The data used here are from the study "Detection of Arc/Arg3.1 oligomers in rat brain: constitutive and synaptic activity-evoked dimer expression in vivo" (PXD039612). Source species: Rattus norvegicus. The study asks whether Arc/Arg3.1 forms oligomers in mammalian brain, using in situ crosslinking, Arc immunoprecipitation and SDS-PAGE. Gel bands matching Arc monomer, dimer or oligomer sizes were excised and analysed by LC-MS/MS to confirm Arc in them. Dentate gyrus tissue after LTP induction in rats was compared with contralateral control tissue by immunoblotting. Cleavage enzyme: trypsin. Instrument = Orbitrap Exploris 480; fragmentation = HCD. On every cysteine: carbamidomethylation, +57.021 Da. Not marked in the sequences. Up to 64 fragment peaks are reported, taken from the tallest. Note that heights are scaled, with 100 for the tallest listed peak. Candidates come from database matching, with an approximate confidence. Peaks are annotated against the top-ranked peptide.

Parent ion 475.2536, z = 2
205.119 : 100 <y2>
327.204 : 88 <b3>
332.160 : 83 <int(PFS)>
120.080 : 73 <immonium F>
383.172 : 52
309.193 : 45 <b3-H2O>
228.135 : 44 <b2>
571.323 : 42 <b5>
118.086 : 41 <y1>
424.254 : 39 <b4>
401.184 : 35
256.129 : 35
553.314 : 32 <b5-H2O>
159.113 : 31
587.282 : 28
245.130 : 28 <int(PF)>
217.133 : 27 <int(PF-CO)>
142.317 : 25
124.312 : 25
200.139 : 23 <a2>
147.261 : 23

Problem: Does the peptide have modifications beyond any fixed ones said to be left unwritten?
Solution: No.

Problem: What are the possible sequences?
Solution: {"QVVPFSSSV": "99%"}

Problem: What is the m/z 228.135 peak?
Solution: It is b2 at m/z 228.135: the first 2 residues (QV), charge 1+.

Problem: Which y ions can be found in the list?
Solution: y1 and y2.

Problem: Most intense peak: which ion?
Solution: That's y2 at m/z 205.119, in other words the last 2 residues (SV), charge 1+.